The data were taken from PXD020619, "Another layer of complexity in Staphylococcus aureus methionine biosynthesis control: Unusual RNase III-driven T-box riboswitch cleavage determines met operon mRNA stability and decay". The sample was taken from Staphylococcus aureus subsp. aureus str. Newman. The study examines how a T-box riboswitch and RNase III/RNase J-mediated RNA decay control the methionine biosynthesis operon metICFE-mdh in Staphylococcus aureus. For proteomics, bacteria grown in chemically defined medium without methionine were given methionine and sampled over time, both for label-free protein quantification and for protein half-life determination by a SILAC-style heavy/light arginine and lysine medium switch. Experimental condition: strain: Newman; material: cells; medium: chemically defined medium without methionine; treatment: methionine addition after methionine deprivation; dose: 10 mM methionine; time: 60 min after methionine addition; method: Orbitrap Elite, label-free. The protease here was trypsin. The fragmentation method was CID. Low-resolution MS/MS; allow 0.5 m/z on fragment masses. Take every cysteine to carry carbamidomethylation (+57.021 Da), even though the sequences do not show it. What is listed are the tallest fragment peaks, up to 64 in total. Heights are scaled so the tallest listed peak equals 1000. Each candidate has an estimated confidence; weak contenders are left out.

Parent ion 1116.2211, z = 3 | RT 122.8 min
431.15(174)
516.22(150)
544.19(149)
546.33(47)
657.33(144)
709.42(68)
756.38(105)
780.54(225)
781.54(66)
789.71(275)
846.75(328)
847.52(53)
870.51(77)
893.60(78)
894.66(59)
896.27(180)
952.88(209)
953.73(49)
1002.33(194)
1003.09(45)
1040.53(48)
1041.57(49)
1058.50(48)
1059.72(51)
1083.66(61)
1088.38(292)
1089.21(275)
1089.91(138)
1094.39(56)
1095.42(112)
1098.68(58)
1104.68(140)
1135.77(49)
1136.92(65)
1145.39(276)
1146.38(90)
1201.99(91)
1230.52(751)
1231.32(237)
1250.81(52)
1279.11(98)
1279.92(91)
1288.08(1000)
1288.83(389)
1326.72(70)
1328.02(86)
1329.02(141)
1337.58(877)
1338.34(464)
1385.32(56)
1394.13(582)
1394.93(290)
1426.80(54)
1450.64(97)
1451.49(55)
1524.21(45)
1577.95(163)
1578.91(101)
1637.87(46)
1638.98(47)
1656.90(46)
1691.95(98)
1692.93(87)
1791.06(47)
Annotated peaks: 1288.08 (y23^2); 1337.58 (y24^2); 1230.52 (y22^2); 1394.13 (y25^2); 846.75 (y14^2); 1088.38 (y19^2); 1145.39 (y20^2); 789.71 (y13^2); 780.54 (y6); 952.88 (y16^2); 1002.33 (y17^2); 896.27 (y15^2); 431.15 (b4-NH3); 1577.95 (y13 or b29-H2O^2); 544.19 (b5-NH3); 657.33 (b6-NH3); 756.38 (b7-NH3); 1691.95 (y14); 1279.11 (y23-NH3^2 or y23-H2O^2); 1450.64 (y26^2); 1201.99 (y21^2); 1692.93 (y14 M+1); 893.60 (y7); 870.51 (b8-H2O); 1326.72 (b13-H2O); 709.42 (y5); 781.54 (y6 M+1); 1426.80 (b14-NH3); 1250.81 (y10); 1059.72 (y18^2); 1135.77 (y9); 1041.57 (b10-NH3); 1058.50 (b10); 1791.06 (y15); 1638.98 (b16-H2O M+1); 546.33 (y4); 1637.87 (b16-H2O)
Best candidate: QGDM(ox)IIVDGLNGDVIVNPTEDELIAYQDKR
Posterior probability: 0.99
Alternative assignments: none in contention
Modifications: oxidation on M4
Elemental formula: C143H232N38O52S
Monoisotopic mass: 3345.6399 Da
Mass error: +0.5 ppm
Explained intensity: 68%
Cleavages seen: 20 of 29
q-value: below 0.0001
Observed mass: 3345.641 Da
Order taken from the database: Q1-M4, P18-E20, E22-L23, Q27-R30